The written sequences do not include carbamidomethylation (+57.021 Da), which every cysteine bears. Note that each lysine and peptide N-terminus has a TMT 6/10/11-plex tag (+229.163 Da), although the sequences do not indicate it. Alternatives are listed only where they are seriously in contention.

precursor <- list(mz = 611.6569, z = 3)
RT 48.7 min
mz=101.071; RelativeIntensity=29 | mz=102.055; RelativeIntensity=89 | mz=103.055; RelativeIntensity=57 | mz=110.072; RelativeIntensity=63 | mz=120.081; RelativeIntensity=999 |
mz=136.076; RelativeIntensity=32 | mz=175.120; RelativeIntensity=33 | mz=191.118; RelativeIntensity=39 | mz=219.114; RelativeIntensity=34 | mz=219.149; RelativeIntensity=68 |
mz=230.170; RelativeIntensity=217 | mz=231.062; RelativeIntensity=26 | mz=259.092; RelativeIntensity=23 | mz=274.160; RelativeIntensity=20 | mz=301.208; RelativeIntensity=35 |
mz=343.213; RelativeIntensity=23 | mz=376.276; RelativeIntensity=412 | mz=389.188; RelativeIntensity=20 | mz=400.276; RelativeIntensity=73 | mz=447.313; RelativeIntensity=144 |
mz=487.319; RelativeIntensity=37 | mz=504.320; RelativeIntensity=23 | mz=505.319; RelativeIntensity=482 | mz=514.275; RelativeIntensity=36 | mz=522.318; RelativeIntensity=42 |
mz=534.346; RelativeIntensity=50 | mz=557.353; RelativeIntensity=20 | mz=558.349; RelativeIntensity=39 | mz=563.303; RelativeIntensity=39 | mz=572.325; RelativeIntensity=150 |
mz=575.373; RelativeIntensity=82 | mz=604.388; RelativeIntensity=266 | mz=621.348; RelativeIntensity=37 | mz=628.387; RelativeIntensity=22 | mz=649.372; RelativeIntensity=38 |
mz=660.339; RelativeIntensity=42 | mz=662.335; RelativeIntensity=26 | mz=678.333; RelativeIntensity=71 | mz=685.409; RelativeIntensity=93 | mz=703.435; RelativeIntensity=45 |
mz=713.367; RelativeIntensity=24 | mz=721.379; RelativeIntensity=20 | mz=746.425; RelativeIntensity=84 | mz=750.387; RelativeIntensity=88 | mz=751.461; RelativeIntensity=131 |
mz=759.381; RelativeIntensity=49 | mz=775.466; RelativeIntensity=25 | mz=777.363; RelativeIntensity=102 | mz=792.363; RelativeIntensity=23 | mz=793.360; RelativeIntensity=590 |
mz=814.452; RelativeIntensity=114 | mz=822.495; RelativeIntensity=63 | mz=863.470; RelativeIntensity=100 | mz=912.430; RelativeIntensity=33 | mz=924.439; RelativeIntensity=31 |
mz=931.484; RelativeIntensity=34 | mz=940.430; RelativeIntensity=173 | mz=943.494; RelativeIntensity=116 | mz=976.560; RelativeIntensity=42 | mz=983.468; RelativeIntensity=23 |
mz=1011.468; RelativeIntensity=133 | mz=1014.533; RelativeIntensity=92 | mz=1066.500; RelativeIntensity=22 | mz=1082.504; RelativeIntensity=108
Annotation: 376.276 = y1 | 505.319 = y2 | 604.388 = y3 | 751.461 = y4 | 822.495 = y5 | 301.208 = b1 | 400.276 = b2 | 563.303 = b3 | 678.333 = b4 | 793.360 = b5 | 940.430 = b6 | 1011.468 = b7 | 1082.504 = b8 | 912.430 = a6 | 983.468 = a7 | 191.118 = internal-FA-CO | 219.114 = internal-FA | 231.062 = internal-DD | 102.055 = E immonium | 120.081 = F immonium | 230.170 = tag ion
Candidates, best first:
#1 AVM[+31.9898]DDFAAFVEK (fairly high)
Monoisotopic mass: 1831.9432 Da
Mass error: +3.1 ppm
Intensity explained: 64%
Protein match: Albumin (ALB, P02768)
Position in protein: 570-581
Protein's organism: Homo sapiens
Precursor neutral mass: 1831.949 Da
Order taken from the database: none

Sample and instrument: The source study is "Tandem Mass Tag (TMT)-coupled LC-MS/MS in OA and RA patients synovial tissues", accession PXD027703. The sample derives from Homo sapiens. Sample details: run type: fraction series; material: synovial tissue; mixed groups: rheumatoid arthritis pools and osteoarthritis pools; extract: high pH reversed-phase peptide fraction. The protein sample was treated with trypsin for digestion. The peptide ions were fragmented by HCD; the mass spectrometer was Q Exactive.